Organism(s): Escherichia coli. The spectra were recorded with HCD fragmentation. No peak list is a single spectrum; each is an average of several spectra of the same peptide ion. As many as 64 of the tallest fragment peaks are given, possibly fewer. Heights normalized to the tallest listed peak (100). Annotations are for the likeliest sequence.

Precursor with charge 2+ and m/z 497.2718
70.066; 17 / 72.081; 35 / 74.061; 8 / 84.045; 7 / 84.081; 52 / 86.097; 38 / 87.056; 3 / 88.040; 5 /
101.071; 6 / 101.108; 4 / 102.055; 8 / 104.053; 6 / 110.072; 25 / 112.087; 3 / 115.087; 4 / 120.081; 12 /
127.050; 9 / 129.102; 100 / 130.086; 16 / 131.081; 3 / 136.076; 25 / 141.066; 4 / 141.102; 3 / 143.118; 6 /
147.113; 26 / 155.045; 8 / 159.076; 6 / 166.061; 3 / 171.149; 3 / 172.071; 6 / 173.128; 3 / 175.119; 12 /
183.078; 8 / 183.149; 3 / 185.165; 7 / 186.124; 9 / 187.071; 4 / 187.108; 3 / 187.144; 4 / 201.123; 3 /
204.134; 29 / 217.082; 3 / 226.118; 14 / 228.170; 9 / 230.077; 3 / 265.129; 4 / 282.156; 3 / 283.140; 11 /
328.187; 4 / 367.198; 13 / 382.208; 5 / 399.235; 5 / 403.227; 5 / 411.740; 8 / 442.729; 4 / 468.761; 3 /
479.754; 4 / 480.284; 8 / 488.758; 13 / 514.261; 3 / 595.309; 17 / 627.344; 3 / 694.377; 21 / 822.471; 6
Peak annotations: 147.113 [y1 +K], 204.134 [y2 +G], 367.198 [y3 +Y], 480.284 [y4 +L], 595.309 [y5 +D], 694.377 [y6 +V], 822.471 [y7 +K], 411.740 [y7++], 468.761 [y8++ +N], 172.071 [b2 +GN], 399.235 [b4 +KV], 514.261 [b5 +D], 627.344 [b6 +L], 129.102 [y1-H2O], 130.086 [y1-NH3], 186.124 [y2-H2O], 187.108 [y2-NH3], 403.227 [y7-NH3++], 155.045 [b2-NH3], 282.156 [b3-H2O], 283.140 [b3-NH3], 382.208 [b4-NH3], 488.758 [parent-NH3++], 228.170 [KV internal], 328.187 [VDL internal], 72.081 [imm V], 84.081 [imm K-NH3], 86.097 [imm L/I], 87.056 [imm N], 88.040 [imm D], 101.108 [imm K], 136.076 [imm Y]
Candidate sequences: {"GNKVDLYGK": "near certain"}
Calculated mass: 992.5291 Da
Explained intensity: 70%
Protein match: Outer membrane porin F (ompF, P02931)
Species: Escherichia coli